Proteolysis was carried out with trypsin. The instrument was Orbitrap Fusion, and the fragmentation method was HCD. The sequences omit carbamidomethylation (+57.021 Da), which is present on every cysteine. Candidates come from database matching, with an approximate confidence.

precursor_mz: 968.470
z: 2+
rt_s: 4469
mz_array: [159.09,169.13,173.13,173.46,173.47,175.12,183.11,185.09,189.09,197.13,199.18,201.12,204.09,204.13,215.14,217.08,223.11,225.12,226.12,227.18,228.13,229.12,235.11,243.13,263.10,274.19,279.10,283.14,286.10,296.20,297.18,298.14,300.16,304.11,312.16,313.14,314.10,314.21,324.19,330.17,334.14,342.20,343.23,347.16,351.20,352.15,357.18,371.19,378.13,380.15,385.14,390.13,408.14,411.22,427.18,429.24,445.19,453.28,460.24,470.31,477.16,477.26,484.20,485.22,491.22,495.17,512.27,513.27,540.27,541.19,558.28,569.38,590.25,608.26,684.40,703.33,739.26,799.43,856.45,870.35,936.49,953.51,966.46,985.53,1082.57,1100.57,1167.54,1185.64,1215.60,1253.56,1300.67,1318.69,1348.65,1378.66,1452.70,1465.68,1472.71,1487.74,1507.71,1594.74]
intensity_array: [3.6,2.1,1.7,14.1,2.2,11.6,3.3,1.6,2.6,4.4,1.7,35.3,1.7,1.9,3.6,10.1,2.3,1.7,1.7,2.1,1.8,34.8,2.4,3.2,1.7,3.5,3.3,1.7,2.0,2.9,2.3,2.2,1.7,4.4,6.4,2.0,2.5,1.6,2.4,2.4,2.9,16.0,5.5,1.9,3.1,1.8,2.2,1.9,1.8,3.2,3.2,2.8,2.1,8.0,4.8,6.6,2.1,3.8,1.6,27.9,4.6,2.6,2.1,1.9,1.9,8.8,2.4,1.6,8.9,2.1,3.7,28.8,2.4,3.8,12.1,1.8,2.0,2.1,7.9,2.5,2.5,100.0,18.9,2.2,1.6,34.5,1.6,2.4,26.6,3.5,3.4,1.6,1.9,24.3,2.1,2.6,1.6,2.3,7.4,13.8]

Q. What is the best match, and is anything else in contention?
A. DLLSEYDFPGDDVPVVR, very strong, 99%

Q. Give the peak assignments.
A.
169.13 VP-CO internal
175.12 y1
197.13 VP internal
199.18 LL-CO internal
201.12 a2
217.08 SE internal
227.18 LL internal
229.12 b2
235.11 DF-CO internal
263.10 DF internal
274.19 y2
279.10 YD internal
296.20 VPV internal
312.16 DVP internal
314.21 a3
324.19 b3-H2O
330.17 LSE internal
342.20 b3
380.15 SEY internal
385.14 PGDD internal
390.13 EYD-H2O internal
408.14 EYD internal
411.22 b4-H2O
427.18 DDVP internal
429.24 b4
453.28 y4-NH3
470.31 y4
477.26 y9++
484.20 PGDDV internal
495.17 SEYD internal
540.27 b5-H2O
558.28 b5
569.38 y5
684.40 y6
703.33 b6-H2O
799.43 y7
856.45 y8
953.51 y9
1082.57 y10-H2O
1100.57 y10
1215.60 y11
1378.66 y12
1507.71 y13
1594.74 y14
Apparently also in the isolation window: TSDFWDSLQEASNLPVK, 2+, precursor 968.97. Ions: b2 189.09, b3 304.11, y3 343.23, y9 985.53, y11 1185.64, y12 1300.67